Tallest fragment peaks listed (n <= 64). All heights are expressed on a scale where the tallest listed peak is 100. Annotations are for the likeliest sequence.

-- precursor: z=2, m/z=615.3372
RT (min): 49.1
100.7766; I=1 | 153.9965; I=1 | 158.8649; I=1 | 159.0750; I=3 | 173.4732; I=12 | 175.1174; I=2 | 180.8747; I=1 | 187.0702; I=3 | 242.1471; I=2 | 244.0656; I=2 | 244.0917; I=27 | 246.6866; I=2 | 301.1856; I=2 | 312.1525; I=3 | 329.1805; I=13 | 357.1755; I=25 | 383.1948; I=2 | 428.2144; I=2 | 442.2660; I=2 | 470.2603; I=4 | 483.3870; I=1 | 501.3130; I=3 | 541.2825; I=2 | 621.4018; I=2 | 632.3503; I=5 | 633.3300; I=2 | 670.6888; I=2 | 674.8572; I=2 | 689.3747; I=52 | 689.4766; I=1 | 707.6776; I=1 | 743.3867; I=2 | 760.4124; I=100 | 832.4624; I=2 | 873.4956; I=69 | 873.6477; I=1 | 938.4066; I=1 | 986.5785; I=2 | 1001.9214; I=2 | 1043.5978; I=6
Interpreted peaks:
- 159.0750: a2
- 175.1174: y1
- 187.0702: b2
- 242.1471: int AGL
- 244.0917: b3
- 329.1805: a4
- 357.1755: b4
- 442.2660: a5
- 470.2603: b5
- 501.3130: y4
- 632.3503: y5
- 689.3747: y6
- 743.3867: y7-NH3
- 760.4124: y7
- 873.4956: y8
- 986.5785: y9
- 1043.5978: y10
Potential peptides:
1. DAGLIAGMNVLR | firm
Chemical formula: C52H92N16O16S
Intensity explained: 87%
From protein: Heat shock protein S (SJAG_01186, B6JZZ7)
Position in protein: 158-169

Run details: Sample from Schizosaccharomyces japonicus. Conditions of this sample: material: vegetative cells; genotype: Pab2-TurboID fusion; treatment: bait: Pab2-TurboID proximity labeling; extract: streptavidin enrichment of biotinylated proteins. Cleavage enzyme: trypsin. Measured on Orbitrap Fusion (HCD).